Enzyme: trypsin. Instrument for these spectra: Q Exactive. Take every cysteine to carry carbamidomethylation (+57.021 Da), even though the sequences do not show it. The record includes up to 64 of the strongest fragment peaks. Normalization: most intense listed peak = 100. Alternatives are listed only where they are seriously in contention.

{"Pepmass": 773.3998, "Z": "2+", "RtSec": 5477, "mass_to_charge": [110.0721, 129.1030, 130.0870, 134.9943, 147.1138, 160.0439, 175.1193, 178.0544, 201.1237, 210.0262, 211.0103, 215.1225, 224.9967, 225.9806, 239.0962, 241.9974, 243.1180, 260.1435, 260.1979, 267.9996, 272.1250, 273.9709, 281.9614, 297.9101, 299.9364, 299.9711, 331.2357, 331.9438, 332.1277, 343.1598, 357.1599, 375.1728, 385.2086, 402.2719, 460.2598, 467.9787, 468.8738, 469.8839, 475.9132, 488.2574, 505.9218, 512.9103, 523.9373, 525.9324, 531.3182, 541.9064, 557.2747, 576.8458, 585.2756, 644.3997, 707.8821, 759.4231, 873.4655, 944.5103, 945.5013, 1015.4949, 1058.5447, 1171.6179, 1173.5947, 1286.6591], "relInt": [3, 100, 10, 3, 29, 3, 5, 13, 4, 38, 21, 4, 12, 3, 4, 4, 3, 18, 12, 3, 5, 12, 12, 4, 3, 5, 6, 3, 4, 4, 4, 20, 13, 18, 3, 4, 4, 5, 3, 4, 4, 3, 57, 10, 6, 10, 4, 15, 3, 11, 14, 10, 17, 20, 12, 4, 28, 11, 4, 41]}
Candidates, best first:
1. MKDLNANDIEAAIK	very high
Elemental formula: C65H112N18O23S | Monoisotopic mass: 1544.7868 Da | Matched intensity: 58% | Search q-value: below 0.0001 | Neutral mass: 1544.785 Da | Residues whose order the peaks leave open: none
Fragment matches:
129.1030  y1-H2O
130.0870  y1-NH3
147.1138  y1
243.1180  b2-NH3
260.1435  b2
260.1979  y2
272.1250  internal EAA
331.2357  y3
343.1598  internal DLN
357.1599  b3-H2O
375.1728  b3
385.2086  internal IEAA
402.2719  y4
460.2598  a4
488.2574  b4
531.3182  y5
585.2756  b5-NH3
644.3997  y6
707.8821  y13++
759.4231  y7
873.4655  y8
944.5103  y9
1015.4949  b9
1058.5447  y10
1171.6179  y11
1286.6591  y12